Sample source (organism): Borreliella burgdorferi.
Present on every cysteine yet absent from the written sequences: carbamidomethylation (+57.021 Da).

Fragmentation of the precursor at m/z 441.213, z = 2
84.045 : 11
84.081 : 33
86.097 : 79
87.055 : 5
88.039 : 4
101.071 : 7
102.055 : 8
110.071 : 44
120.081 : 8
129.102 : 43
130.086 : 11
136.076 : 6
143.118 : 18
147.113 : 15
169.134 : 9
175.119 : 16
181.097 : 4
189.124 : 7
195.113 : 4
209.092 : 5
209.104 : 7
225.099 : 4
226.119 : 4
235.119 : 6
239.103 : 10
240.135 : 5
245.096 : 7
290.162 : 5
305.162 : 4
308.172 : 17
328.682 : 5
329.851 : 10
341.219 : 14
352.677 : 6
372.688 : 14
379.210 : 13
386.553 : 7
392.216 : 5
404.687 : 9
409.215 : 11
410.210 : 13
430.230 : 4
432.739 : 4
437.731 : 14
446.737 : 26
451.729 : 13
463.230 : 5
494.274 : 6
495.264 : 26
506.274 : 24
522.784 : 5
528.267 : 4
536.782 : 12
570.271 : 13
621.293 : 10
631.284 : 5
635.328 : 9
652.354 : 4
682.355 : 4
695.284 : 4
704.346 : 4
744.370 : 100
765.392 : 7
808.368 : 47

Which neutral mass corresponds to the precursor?
Evaluating 2 × (m/z − 1.00728) gives 880.411 Da.

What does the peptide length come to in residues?
7 residues in total.

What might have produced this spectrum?
HIGFS[+79.9663]IK - near certain

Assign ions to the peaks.
84.081 → imm K-NH3
86.097 → imm L/I
110.071 → imm H
120.081 → imm F
129.102 → y_1-H2O+
130.086 → y_1-NH3+
147.113 → y_1+
290.162 → b_3-H2O+
308.172 → b_3+
372.688 → y_6++
631.284 → y_5+
744.370 → y_6+

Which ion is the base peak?
What appears at m/z 744.370 is y_6+, namely the last 6 residues (IGFSIK), charge 1+.

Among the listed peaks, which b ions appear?
b3.